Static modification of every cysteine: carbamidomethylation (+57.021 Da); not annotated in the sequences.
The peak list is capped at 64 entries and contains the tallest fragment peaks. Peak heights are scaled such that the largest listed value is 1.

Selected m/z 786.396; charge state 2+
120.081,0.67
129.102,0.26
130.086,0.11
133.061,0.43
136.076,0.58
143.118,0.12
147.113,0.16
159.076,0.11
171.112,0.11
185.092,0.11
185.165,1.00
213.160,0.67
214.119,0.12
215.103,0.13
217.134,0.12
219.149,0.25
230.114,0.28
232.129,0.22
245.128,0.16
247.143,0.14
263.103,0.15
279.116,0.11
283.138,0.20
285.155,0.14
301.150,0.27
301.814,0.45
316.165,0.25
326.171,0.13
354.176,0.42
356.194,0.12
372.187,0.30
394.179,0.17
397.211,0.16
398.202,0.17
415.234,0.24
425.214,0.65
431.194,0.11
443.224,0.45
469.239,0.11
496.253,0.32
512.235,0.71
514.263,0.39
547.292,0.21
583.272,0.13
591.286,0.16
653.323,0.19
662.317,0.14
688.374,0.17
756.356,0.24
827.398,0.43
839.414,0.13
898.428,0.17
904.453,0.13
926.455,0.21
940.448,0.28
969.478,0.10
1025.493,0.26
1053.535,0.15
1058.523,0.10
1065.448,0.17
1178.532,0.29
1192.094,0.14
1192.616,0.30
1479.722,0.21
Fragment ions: 133.06 y1, 232.13 y2, 547.29 y5, 662.32 y6, 1058.52 y10, 159.08 b2, 230.11 b3, 301.15 b4, 372.19 b5, 443.22 b6, 514.26 b7, 1025.49 b12, 214.12 y2-H2O, 215.10 y2-NH3, 285.16 y3-H2O, 283.14 b4-H2O, 354.18 b5-H2O, 425.21 b6-H2O, 496.25 b7-H2O, 316.17 internal PFA, 326.17 internal PVE, 397.21 internal APVE, 415.23 internal PFAV, 431.19 internal ADPF, 512.24 internal PVEAD, 120.08 immonium F
Assignment: SAAAAAAPVEADPFAVN (prob. 90%)
Mods: none | Molecular formula: C69H106N18O24 | Calculated monoisotopic mass: 1570.7627 Da | Matched intensity: 46% | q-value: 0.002 | Precursor neutral mass: 1570.777 Da | Specificity: one end was not made by the enzyme | Order not fixed by the main ion series: S1-A2, P8-A11, P13-A15

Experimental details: Organism: Sordaria macrospora. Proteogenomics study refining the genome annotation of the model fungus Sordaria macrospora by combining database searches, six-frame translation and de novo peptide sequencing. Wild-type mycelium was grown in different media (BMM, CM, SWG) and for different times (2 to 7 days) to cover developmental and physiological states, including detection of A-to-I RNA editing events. Conditions of this sample: strain: R19027 (wild type); genotype: wild type; genome: PRJNA391581; material: mycelium; time: 7 days; medium: BMM liquid medium; method: trypsin digestion, pH 8. enzyme=trypsin.